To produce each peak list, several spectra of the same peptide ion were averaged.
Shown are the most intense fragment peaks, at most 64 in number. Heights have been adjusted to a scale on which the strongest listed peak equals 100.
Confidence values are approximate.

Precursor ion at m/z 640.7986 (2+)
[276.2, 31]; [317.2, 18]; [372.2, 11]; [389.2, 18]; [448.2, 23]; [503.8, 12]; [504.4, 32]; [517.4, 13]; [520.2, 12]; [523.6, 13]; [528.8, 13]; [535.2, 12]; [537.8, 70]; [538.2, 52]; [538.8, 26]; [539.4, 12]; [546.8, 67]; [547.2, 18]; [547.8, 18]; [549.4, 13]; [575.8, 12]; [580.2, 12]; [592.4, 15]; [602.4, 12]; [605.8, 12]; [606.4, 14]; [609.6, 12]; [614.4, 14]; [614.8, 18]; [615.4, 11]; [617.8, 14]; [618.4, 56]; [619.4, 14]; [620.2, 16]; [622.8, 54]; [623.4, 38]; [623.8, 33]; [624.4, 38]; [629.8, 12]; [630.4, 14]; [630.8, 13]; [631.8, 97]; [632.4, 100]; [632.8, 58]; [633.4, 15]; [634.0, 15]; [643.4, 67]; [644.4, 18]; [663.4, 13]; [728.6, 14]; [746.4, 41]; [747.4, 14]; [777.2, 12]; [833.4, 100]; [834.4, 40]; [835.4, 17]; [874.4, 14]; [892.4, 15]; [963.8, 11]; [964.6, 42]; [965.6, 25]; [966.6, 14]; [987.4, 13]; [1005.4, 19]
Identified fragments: 276.2 -> y2 +TR, 389.2 -> y3 +I, 504.4 -> y4 +D, 618.4 -> y5 +N, 746.4 -> y6 +Q, 833.4 -> y7 +S, 964.6 -> y8 +M, 546.8 -> y9(2+) +Q, 317.2 -> b3 +STQ, 448.2 -> b4 +M, 535.2 -> b5 +S, 663.4 -> b6 +Q, 892.4 -> b8 +ND, 1005.4 -> b9 +I, 874.4 -> b8-H2O, 987.4 -> b9-H2O, 631.8 -> prec-H2O(2+), 619.4 -> y5 13C, 747.4 -> y6 13C, 834.4 -> y7 13C, 965.6 -> y8 13C
Candidate peptides:
#1 STQMSQNDITR, 99%
Mods: none
Elemental formula: C49H85N17O21S
Share of listed intensity explained: 42%
Cleavages seen: 8 of 10
Order not shown by the fragments: S1-T2, T10-R11

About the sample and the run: The sample was obtained from Danio rerio. The fragments were produced by CID. Fragment tolerance: 0.5 m/z.